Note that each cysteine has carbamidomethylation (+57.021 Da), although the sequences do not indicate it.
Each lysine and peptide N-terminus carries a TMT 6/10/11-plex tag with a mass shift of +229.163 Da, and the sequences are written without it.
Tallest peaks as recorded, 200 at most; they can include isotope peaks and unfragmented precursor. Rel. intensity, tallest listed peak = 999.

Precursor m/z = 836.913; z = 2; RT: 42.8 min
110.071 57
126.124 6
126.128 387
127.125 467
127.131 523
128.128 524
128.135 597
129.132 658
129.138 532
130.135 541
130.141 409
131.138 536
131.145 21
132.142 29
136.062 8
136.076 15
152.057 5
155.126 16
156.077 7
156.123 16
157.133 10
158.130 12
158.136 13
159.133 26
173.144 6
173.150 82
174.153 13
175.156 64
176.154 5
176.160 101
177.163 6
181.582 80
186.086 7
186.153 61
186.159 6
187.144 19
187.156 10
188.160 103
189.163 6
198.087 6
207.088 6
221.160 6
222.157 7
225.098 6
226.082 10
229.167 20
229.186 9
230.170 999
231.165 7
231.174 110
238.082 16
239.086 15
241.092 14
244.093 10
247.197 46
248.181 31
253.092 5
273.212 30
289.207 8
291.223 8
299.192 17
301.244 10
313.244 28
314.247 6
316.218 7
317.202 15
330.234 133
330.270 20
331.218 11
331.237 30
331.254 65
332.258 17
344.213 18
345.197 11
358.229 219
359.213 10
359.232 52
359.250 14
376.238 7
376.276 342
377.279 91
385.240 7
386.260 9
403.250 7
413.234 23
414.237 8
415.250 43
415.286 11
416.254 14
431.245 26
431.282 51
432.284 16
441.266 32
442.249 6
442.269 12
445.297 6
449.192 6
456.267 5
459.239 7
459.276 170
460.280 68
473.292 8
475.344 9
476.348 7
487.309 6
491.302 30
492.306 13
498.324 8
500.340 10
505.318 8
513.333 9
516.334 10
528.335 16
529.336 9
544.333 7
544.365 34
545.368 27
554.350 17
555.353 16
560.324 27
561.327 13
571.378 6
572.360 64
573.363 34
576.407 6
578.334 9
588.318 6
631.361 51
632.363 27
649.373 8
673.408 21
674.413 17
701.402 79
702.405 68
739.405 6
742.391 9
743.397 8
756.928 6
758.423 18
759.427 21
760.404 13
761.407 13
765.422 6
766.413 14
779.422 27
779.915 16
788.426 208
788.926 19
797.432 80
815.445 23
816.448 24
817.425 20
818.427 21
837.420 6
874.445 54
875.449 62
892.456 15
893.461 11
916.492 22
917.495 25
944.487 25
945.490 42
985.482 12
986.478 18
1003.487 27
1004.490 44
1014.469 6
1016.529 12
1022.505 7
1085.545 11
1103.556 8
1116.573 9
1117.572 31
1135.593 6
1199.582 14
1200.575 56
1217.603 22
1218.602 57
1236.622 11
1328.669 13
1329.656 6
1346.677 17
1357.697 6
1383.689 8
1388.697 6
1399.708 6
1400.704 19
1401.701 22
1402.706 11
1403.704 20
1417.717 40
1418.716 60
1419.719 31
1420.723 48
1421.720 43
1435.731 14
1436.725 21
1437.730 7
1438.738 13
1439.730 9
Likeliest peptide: QTIEGGEAS(+79.97)DK
How sure: very high
Also possible: -
Share of listed intensity explained: 75%; Bonds covered: 9 of 10; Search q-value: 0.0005; Organism: Plasmodium falciparum
Ions assigned: y_1+ (376.28), y_2+ (491.30), b_1+ (358.23), b_2+ (459.28), b_3+ (572.36), b_4+ (701.40), b_5+ (758.42), b_6+ (815.45), b_7+ (944.49), y_1-NH3+ (359.25), y_2-H2O+ (473.29), y_3-H3PO4+ (560.32), y_4-H3PO4+ (631.36), y_5-H3PO4+ (760.40), y_6-H3PO4+ (817.43), y_7-H3PO4+ (874.45), y_8-H3PO4+ (1003.49), y_9-H3PO4+ (1116.57), b_2-H2O+ (441.27), b_2-NH3+ (442.25), b_3-H2O+ (554.35), b_6-H2O+ (797.43), b_10-H3PO4+ (1199.58), a_1+ (330.23), a_2+ (431.28), a_3+ (544.37), a_4+ (673.41), a_7+ (916.49), int(EGG-H2O) (226.08), int(EGG) (244.09), tag ion (230.17), reporter ion (126.12), reporter ion (126.13), reporter ion (127.13), reporter ion (127.13), reporter ion (128.13), reporter ion (128.14), reporter ion (129.13), reporter ion (129.14), reporter ion (130.14), reporter ion (130.14), reporter ion (131.14), reporter ion (131.15), reporter ion 13C (132.14), tag ion 13C (231.17), a_1+ 13C (331.24), b_1+ 13C (359.23), y_1+ 13C (377.28), a_2+ 13C (432.28), b_2-H2O+ 13C (442.27), b_2+ 13C (460.28), y_2+ 13C (492.31), y_3-H3PO4+ 13C (561.33), b_3+ 13C (573.36), y_4-H3PO4+ 13C (632.36), a_4+ 13C (674.41), b_4+ 13C (702.41), b_6+ 13C (816.45), y_6-H3PO4+ 13C (818.43), a_7+ 13C (917.50)

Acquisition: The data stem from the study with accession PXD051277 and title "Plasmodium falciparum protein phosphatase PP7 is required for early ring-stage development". Sample species: Plasmodium falciparum 3D7. Recorded for this sample: strain: 3D7 DiCre PP7-HA:loxP; material: schizonts (saponin-lysed parasite pellet); medium: RPMI 1640 with Albumax II in human erythrocytes; extract: SMOAC phosphopeptide enrichment, basic reversed-phase fractionation; tmt channels: vehicle (DMSO) vs rapamycin-induced PP7 disruption, 5 each; fraction: fraction 4. Protease: trypsin. For these measurements the instrument was Orbitrap Eclipse and fragmentation was done by HCD.